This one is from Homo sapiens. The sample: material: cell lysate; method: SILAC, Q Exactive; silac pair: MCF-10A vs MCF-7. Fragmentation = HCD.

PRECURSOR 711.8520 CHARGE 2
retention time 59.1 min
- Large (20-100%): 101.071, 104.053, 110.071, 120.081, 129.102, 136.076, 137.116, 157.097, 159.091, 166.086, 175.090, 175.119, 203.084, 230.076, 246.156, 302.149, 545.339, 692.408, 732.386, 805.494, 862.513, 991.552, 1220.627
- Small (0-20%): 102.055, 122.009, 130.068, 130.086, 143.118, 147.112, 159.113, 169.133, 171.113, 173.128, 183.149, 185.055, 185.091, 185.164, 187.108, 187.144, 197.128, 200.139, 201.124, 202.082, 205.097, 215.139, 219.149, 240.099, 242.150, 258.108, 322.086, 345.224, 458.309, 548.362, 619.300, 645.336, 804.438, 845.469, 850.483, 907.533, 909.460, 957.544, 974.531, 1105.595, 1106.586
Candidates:
  MAN[Deamidated]NEGLFSLVAR: 55%
  MANN[Deamidated]EGLFSLVAR: 45%
Source protein: Nicotinamide N-methyltransferase (NNMT, P40261)
Organism: Homo sapiens
Peak identities, taking the likeliest candidate: [(102.055, "imm(E)"), (104.053, "imm(M)"), (120.081, "imm(F)"), (143.118, "int(GL-CO)"), (171.113, "int(GL)"), (173.128, "int(SL-CO)"), (175.090, "a2"), (175.119, "y1"), (201.124, "int(SL)"), (202.082, "int(N[Deamidated]N-CO)"), (203.084, "b2"), (230.076, "int(N[Deamidated]N)"), (246.156, "y2"), (345.224, "y3"), (458.309, "y4"), (545.339, "y5"), (692.408, "y6"), (805.494, "y7"), (862.513, "y8"), (974.531, "y9-NH3"), (991.552, "y9"), (1105.595, "y10"), (1220.627, "y11")]